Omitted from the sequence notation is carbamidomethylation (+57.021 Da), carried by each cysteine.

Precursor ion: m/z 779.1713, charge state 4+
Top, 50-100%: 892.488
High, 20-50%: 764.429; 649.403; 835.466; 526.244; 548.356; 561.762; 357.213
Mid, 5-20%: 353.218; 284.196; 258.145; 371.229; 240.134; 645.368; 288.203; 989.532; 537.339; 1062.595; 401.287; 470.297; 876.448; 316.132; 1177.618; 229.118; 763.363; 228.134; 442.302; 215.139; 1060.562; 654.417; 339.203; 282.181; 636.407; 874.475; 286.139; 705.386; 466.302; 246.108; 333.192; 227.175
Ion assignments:
- 288.203: y2
- 401.287: y3
- 548.356: y4
- 649.403: y5
- 764.429: y6
- 835.466: y7
- 892.488: y8
- 1062.595: y10
- 1177.618: y11
- 357.213: b4
- 470.297: b5
- 654.417: b7
- 874.475: y8-18
- 282.181: b3-18
- 339.203: b4-18
- 636.407: b7-18
- 442.302: a5
- 227.175: IL internal
- 228.134: VQ internal
- 229.118: LD internal
- 240.134: SIG-18 internal
- 258.145: SIG internal
- 284.196: IGI internal
- 286.139: LDG internal
- 371.229: SIGI internal
Possible sequences:
1. VSIGILAVQGAFAEHQAMLDGLGADTFLIR - highly likely, 90%
Molecular formula: C140H225N37O41S; Calculated monoisotopic mass: 3112.6379 Da; Error: +5.8 ppm; Backbone bonds with an ion: 12 of 29; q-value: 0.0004; Protein: Pyridoxal 5'-phosphate synthase subunit PdxT (pdxT, C7GBJ8); Position in protein: 38-67; Observed mass: 3112.656 Da

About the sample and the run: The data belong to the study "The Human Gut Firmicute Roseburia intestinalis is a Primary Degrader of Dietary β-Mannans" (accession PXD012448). Origin (species): Roseburia intestinalis L1-82. The sample: strain: L1-82; genome: PRJNA30005; medium: YCFA with 0.5% glucose; time: mid-exponential phase. Proteins were subjected to digestion with trypsin. The spectra come from Q Exactive, and fragmentation was by HCD.